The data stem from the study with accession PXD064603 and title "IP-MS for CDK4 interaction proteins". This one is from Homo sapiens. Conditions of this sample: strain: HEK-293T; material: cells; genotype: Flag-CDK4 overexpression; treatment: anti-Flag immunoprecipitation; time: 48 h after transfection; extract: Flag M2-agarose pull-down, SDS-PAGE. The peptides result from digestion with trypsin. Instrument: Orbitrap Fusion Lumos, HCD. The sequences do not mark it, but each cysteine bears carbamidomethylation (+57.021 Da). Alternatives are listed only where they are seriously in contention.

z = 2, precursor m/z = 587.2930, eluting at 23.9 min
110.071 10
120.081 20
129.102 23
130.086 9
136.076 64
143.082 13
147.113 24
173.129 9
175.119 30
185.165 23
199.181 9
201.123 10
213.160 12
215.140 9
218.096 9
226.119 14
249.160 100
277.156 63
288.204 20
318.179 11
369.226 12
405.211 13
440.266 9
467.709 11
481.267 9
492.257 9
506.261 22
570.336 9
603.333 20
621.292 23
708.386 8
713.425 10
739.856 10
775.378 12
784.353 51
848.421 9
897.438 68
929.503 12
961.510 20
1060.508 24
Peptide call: IYLYDTSNGK
Est. probability: 99%
Modifications: none
Molecular formula: C53H80N12O18
Precursor mass error: +0.1 ppm
Matched intensity: 59%
Bonds covered: 8 of 9
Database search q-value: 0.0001
Taxon: Homo sapiens
Annotated peaks: 129.102 -> y1-H2O, 130.086 -> y1-NH3, 136.076 -> immonium Y, 147.113 -> y1, 249.160 -> a2, 277.156 -> b2, 318.179 -> y3, 405.211 -> y4, 506.261 -> y5, 621.292 -> y6, 784.353 -> y7, 897.438 -> y8, 1060.508 -> y9